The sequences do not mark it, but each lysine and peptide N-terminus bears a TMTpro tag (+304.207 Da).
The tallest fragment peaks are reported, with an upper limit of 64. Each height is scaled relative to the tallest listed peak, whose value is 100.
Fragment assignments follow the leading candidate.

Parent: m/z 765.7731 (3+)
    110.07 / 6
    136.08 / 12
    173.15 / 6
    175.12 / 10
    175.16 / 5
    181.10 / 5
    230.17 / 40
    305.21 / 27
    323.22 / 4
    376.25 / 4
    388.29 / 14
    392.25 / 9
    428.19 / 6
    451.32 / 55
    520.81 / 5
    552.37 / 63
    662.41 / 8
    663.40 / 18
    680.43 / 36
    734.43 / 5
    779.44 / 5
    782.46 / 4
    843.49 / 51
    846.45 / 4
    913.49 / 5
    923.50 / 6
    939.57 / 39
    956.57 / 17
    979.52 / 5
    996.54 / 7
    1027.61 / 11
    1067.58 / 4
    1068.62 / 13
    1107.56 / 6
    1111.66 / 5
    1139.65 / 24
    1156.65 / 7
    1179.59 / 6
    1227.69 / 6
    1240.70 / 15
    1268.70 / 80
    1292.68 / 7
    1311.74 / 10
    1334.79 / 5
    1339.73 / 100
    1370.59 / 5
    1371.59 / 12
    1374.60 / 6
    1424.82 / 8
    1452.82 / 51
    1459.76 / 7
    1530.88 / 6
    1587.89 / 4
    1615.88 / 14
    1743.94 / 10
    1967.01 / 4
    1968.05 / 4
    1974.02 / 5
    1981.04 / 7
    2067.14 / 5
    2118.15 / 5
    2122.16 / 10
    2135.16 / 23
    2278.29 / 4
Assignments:
- 136.08: imm. Y
- 305.21: cleaved tag
- 392.25: b(1)
- 451.32: y(1)
- 552.37: y(2)
- 662.41: y(3)-18
- 663.40: y(3)-17
- 680.43: y(3)
- 843.49: y(4)
- 939.57: b(3)
- 956.57: y(5)
- 1027.61: y(6)
- 1068.62: b(4)
- 1111.66: a(5)
- 1139.65: b(5)
- 1156.65: y(7)
- 1227.69: y(8)
- 1240.70: a(6)
- 1268.70: b(6)
- 1311.74: a(7)
- 1339.73: b(7)
- 1424.82: a(8)
- 1452.82: b(8)
- 1587.89: a(9)
- 1615.88: b(9)
- 1743.94: b(10)
Candidate peptides:
  SKDEAEALYQTK: 99%
Mods: only the fixed ones | Error: +1.5 ppm | Intensity explained: 71% | Cleavages seen: 10 of 11 | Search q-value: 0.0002 | Protein's organism: Mus musculus | Measured neutral mass: 2294.297 Da | Order not fixed by the main ion series: K2-D3

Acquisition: The origin of the sample is Mus musculus. Experimental condition: strain: C57BL/6J; genotype: wild type; mixed in run: ages 6, 15, 24 and 30 months. Protein digestion was performed with trypsin. Spectra were acquired on Orbitrap Fusion Lumos.